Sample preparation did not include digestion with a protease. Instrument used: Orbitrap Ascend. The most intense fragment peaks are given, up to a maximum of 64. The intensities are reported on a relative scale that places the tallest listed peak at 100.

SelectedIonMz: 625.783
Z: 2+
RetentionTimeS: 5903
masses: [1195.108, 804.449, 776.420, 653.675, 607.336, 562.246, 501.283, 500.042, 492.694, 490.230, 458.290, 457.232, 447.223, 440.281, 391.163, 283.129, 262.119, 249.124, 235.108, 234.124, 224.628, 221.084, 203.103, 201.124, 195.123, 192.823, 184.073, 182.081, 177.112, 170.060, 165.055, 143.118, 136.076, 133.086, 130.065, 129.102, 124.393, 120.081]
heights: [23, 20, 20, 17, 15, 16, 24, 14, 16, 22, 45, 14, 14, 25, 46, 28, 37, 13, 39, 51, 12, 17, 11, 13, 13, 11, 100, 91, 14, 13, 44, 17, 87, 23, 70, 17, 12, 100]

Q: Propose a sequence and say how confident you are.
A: NFEVFTETTY (0.99)

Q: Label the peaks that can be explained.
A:
* 120.08 = imm F
* 136.08 = imm Y
* 182.08 = y1
* 234.12 = a2
* 262.12 = b2
* 283.13 = y2
* 391.16 = b3
* 490.23 = b4

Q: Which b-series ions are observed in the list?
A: b2, b3 and b4.